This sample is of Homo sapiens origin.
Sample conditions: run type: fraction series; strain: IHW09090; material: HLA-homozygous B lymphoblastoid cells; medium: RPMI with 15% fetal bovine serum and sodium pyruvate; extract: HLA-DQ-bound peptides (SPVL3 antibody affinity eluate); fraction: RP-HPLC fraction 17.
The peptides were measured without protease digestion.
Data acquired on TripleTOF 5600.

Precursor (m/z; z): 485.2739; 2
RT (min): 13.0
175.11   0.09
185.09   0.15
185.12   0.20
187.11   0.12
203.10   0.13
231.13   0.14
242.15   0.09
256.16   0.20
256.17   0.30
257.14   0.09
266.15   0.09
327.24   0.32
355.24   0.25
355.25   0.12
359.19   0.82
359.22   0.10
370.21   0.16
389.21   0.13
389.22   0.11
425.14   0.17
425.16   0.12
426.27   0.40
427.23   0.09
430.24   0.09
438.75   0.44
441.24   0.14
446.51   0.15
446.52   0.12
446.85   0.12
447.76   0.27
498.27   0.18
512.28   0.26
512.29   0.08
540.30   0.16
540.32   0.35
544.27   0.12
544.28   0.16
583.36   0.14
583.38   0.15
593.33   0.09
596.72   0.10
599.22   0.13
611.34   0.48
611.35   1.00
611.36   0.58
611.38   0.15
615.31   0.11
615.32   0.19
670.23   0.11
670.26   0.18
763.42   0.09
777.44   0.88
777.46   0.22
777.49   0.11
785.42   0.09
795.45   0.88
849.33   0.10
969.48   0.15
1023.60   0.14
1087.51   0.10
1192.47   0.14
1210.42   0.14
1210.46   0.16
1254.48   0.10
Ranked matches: {"LAAVAGGAPSVG": 0.99}
Modified residues: none | Formula: C42H72N12O14 | Theoretical neutral mass: 968.5291 Da | Cleavages seen: 7 of 11 | From protein: Proteasome subunit alpha type-2 (PSMA2, P25787) | Position in protein: 26-37 | Organism: Homo sapiens | Precursor neutral mass: 968.533 Da | Stretches of unproven order: L1-A2, P9-S10, V11-G12
Annotated peaks:
611.35 b8
795.45 b10
777.44 b10-H2O
359.19 y4
426.27 b5
540.32 b7
327.24 a4
256.17 b3
355.24 b4
583.36 a8
544.27 y7
615.31 y8
175.11 y2
242.15 internal-AAV
430.24 y5
785.42 y10